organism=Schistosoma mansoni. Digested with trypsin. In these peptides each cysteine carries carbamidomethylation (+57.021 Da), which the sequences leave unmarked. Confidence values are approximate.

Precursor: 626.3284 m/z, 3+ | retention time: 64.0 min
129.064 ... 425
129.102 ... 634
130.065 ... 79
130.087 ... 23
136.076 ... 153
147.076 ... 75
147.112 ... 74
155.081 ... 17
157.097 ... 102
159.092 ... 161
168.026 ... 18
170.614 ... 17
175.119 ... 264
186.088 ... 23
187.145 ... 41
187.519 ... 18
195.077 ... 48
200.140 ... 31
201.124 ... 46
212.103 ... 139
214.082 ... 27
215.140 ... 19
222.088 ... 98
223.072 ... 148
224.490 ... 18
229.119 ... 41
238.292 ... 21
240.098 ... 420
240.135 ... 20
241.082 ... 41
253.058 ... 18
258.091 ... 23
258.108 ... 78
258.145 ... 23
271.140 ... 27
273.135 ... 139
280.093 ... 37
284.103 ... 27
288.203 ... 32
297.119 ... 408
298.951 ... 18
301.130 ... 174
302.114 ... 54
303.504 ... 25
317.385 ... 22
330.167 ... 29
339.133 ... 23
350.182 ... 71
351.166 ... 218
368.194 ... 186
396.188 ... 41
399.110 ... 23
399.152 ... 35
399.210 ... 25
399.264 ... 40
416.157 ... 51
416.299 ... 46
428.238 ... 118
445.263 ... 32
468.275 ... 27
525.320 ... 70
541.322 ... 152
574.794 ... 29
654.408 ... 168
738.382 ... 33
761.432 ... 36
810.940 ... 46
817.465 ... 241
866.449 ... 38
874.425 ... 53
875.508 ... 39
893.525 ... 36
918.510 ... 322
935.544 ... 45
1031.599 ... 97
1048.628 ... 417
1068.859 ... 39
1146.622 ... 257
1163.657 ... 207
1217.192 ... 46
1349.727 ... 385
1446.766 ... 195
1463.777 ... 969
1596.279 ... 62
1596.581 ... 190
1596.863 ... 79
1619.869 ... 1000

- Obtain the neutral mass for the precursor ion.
  With 1.00728 as the proton mass, (m/z − 1.00728) × 3 = 1875.963 Da.

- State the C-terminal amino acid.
  Arginine, written R.

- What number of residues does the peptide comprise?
  15 residues.

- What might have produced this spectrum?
  EQGVNWDITYLLNRR
Conf.: secure

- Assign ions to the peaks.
  129.102 [int(GV-CO)], 136.076 [imm Y], 157.097 [int(GV)], 159.092 [imm W], 175.119 [y1], 186.088 [int(QG)], 187.145 [int(IT-CO)], 201.124 [int(DI-CO)], 215.140 [int(IT)], 229.119 [int(DI)], 240.098 [b2-H2O], 241.082 [b2-NH3], 258.108 [b2], 271.140 [int(GVN)], 273.135 [int(NW-CO)], 297.119 [b3-H2O], 301.130 [int(NW)], 302.114 [int(WD)], 330.167 [int(DIT)], 396.188 [b4-H2O], 416.157 [int(NWD)], 428.238 [y3-NH3], 445.263 [y3], 468.275 [y7²⁺], 541.322 [y4-NH3], 654.408 [y5-NH3], 817.465 [y6-NH3], 918.510 [y7-NH3], 935.544 [y7], 1031.599 [y8-NH3], 1048.628 [y8], 1146.622 [y9-NH3], 1163.657 [y9], 1349.727 [y10], 1463.777 [y11], 1619.869 [y13]

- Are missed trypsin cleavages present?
  1: after R14.